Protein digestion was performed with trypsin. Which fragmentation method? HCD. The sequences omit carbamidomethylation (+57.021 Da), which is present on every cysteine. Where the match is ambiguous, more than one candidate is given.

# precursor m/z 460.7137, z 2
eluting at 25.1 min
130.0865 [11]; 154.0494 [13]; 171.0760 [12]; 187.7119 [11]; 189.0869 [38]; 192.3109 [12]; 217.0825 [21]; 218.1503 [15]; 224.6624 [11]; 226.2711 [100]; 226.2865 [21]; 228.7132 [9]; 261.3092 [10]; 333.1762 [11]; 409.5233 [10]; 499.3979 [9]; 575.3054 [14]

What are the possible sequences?
SEEELDAK, high, 99%

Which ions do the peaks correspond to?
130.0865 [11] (y1-NH3+); 154.0494 [13] (unknown); 171.0760 [12] (unknown); 187.7119 [11] (unknown); 189.0869 [38] (a2+); 192.3109 [12] (unknown); 217.0825 [21] (b2+); 218.1503 [15] (y2+); 224.6624 [11] (unknown); 226.2711 [100] (unknown); 226.2865 [21] (unknown); 228.7132 [9] (unknown); 261.3092 [10] (unknown); 333.1762 [11] (y3+); 409.5233 [10] (unknown); 499.3979 [9] (unknown); 575.3054 [14] (y5+)

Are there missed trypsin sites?
Missed sites: 0.

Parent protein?
Proton pump-interactor 1 (CHLRE_03g194350v5, A0A2K3DYI3, Chlamydomonas reinhardtii), residues 164 to 171.

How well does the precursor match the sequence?
The theoretical m/z is 460.7140, which gives an error of -0.7 ppm.